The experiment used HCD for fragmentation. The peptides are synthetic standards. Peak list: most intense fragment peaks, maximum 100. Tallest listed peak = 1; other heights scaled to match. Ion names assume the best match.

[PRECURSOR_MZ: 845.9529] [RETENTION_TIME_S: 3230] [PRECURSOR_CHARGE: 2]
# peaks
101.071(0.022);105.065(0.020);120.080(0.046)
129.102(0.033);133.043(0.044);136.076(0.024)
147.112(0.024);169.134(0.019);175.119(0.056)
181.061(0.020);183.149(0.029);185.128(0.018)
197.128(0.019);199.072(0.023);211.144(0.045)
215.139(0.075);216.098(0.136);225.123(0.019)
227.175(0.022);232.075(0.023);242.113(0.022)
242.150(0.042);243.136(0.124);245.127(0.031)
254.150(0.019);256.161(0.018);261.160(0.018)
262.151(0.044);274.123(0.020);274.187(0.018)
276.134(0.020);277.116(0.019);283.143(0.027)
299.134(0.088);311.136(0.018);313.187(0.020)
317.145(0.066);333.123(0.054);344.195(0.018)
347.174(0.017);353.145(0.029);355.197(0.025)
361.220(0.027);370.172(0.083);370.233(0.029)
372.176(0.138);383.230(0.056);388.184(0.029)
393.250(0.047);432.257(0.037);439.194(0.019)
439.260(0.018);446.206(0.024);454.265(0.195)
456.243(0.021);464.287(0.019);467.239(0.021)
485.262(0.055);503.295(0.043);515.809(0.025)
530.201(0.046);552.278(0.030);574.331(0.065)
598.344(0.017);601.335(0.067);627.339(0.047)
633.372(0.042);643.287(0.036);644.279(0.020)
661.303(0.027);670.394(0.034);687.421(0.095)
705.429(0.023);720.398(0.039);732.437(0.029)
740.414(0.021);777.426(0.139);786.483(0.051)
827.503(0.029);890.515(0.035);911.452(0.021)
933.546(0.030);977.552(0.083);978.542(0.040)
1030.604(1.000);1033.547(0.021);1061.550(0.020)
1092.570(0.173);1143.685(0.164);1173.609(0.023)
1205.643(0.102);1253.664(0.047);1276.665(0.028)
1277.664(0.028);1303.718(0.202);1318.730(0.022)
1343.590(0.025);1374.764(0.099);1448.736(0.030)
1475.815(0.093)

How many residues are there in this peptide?
Length: 16 residues.

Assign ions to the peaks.
m/z 1030.604: y10
m/z 1303.718: y12
m/z 1143.685: y11
m/z 216.098: b2
m/z 1374.764: y13
m/z 687.421: y7
m/z 1475.815: y14
m/z 299.134: b3-H2O
m/z 370.172: b4-H2O
m/z 317.145: b3
m/z 574.331: y6
m/z 175.119: y1
m/z 333.123: int(TAC(cam))
m/z 786.483: y8
m/z 120.080: imm F
m/z 530.201: b5-H2O
m/z 211.144: int(LP)
m/z 262.151: y2
m/z 133.043: imm C(cam)
m/z 503.295: y5
m/z 242.150: int(AAV)
m/z 432.257: y4
m/z 643.287: b6-H2O
m/z 670.394: y7-NH3
m/z 245.127: y2-NH3
m/z 933.546: y9
m/z 388.184: b4
m/z 183.149: int(LP-CO)
m/z 361.220: y3
m/z 661.303: b6
m/z 515.809: y10^2
m/z 446.206: int(TAC(cam)L)
m/z 199.072: b2-NH3
m/z 232.075: int(AC(cam))
m/z 101.071: imm Q
m/z 313.187: int(AAAV)
m/z 274.123: int(C(cam)L)
m/z 644.279: b6-NH3
m/z 344.195: y3-NH3
m/z 185.128: int(LA)

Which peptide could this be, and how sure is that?
SQTAC(cam)LPFVLAAAVSR
Reliability: 0.99

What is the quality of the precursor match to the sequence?
m/z calculated: 845.9509. Resulting error: +2.4 ppm.

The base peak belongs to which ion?
That's y10 at m/z 1030.604, in other words the last 10 residues (PFVLAAAVSR), charge 1+.

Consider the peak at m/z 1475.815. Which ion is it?
The peak at m/z 1475.815 belongs to y14, i.e. the last 14 residues (TACLPFVLAAAVSR), charge 1+.

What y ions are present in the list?
y1, y2, y3, y4, y5, y6, y7, y8, y9, y10, y11, y12, y13 and y14.